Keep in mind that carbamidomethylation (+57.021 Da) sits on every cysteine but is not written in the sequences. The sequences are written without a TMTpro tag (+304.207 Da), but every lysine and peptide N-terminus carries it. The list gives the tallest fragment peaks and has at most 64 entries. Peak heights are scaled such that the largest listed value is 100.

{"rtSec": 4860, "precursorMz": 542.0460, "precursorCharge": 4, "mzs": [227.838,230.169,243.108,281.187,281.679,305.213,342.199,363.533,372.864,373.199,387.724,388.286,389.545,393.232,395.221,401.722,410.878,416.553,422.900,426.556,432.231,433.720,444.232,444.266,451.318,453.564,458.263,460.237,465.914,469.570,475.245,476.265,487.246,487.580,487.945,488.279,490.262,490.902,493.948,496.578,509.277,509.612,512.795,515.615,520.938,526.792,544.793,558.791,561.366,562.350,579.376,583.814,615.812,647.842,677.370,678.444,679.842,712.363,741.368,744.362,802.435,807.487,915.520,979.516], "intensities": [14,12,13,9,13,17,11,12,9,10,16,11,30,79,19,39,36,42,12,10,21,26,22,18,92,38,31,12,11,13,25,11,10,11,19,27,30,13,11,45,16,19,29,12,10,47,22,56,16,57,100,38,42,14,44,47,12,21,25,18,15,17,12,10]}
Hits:
1. RM(ox)EELHNQEVQK, probability 99%
PTMs: oxidation on M2; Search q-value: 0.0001; Protein match: Non-POU domain-containing octamer-binding protein (NONO, Q15233); Protein's organism: Homo sapiens; Order taken from the database: R1-E4
Annotated peaks: 243.108 -> internal-NQ; 281.679 -> y2-NH3^2; 305.213 -> whole tag; 372.864 -> b6^3; 373.199 -> b6^3 M+1; 410.878 -> b7^3; 433.720 -> b4^2; 451.318 -> y1; 453.564 -> b8^3; 490.262 -> b5^2; 496.578 -> b9^3; 558.791 -> b6^2; 561.366 -> y2-H2O; 562.350 -> y2-NH3; 579.376 -> y2; 615.812 -> b7^2; 678.444 -> y3; 679.842 -> b8^2; 744.362 -> b9^2; 802.435 -> b4-CH4SO; 807.487 -> y4; 915.520 -> b5-CH4SO; 979.516 -> b5

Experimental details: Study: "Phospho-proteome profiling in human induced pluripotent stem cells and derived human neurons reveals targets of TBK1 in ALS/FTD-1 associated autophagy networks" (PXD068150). Taxonomy: Homo sapiens. Cell pellets lysed in guanidine HCl, reduced, alkylated, LysC/trypsin digested, TMTpro 18-plex labelled and pooled; TiO2 phosphopeptide enrichment with flow-through kept; high-pH reversed-phase fractionation; Orbitrap LC-MS/MS with HCD MS2. Sample conditions: method: TMTpro 18-plex, Orbitrap HCD MS2. Enzyme used for proteolysis: trypsin. The experiment used HCD for fragmentation.